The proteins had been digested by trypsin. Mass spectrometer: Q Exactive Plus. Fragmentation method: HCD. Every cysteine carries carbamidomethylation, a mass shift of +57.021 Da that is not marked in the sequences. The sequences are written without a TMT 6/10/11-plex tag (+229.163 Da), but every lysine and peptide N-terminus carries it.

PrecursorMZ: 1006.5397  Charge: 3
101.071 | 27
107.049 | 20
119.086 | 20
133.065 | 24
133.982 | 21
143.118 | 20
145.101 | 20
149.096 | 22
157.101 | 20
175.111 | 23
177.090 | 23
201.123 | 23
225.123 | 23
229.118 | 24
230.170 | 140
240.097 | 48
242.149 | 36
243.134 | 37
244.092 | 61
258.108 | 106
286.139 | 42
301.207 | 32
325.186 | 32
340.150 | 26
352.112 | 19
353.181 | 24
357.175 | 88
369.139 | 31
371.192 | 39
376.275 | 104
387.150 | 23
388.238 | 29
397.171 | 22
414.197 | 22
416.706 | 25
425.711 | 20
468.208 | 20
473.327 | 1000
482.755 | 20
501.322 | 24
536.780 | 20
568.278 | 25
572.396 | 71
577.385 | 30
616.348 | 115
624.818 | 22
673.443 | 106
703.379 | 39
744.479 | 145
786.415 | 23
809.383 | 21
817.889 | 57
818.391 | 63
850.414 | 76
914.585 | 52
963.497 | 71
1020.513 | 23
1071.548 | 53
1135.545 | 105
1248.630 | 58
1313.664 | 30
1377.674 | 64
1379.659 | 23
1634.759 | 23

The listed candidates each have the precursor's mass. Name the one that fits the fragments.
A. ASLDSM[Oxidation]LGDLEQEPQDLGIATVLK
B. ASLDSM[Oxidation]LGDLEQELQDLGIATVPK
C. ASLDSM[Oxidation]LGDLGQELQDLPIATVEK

It is B, ASLDSM[Oxidation]LGDLEQELQDLGIATVPK.

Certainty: very strong
Fragment ions:
376.28: y1
473.33: y2
572.40: y3
673.44: y4
744.48: y5
914.59: y7
301.21: b1
388.24: b2
501.32: b3
616.35: b4
703.38: b5
850.41: b6
963.50: b7
1020.51: b8
1135.55: b9
1248.63: b10
1377.67: b11
1634.76: b13
786.42: b6-CH4SO
1071.55: b9-CH4SO
201.12: internal SL
225.12: internal LE-H2O
229.12: internal LD
240.10: internal EQ-H2O
242.15: internal LQ
243.13: internal LE
244.09: internal QD
258.11: internal EQ
286.14: internal LGD
353.18: internal LEQ-H2O
357.18: internal LQD
369.14: internal EQE-H2O
371.19: internal LEQ
387.15: internal EQE
414.20: internal QDLG
101.07: imm Q
230.17: intact tag